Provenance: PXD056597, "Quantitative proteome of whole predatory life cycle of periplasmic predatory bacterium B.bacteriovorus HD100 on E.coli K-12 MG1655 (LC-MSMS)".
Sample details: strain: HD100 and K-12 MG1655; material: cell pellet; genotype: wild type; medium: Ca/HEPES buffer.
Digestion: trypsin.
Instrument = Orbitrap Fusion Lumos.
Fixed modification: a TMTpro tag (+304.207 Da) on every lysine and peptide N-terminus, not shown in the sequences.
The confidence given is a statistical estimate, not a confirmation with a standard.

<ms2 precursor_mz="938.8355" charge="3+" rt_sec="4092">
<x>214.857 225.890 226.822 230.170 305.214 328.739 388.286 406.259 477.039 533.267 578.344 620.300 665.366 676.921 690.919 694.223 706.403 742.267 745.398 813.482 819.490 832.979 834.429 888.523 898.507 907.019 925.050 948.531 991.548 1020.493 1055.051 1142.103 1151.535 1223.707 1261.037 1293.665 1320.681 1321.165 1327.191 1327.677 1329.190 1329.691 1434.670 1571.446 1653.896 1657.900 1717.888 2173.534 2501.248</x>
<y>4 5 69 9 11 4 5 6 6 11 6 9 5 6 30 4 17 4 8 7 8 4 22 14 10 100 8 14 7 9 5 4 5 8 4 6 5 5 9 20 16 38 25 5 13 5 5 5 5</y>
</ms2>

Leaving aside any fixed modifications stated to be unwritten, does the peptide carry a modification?
No, there is none to report.

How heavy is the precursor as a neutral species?
The neutral mass is 2813.485 Da, from (m/z − 1.00728) × 3.

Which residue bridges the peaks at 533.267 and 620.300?
Gap 87.033: serine (S), residue mass 87.032.

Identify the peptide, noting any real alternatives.
  TTAQIEKPWMADTISPSSSR, 99%

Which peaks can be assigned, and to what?
intact tag	305.214
b(1)	406.259
y(5)	533.267
b(3)	578.344
y(6)	620.300
b(7)++	690.919
b(4)	706.403
b(5)	819.490
y(8)	834.429
b(6)	948.531
y(10)	1020.493
y(16)++	1055.051
y(11)	1151.535
b(19)++	1320.681
y(13)	1434.670

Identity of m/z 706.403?
That peak, m/z 706.403, is b(4): the first 4 residues (TTAQ), charge 1+.

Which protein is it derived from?
Serine protease, subtilase family (Bd1444, Q6MN19), residues 528 to 547.

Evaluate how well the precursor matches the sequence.
The error is -1.1 ppm relative to the theoretical m/z of 938.8366.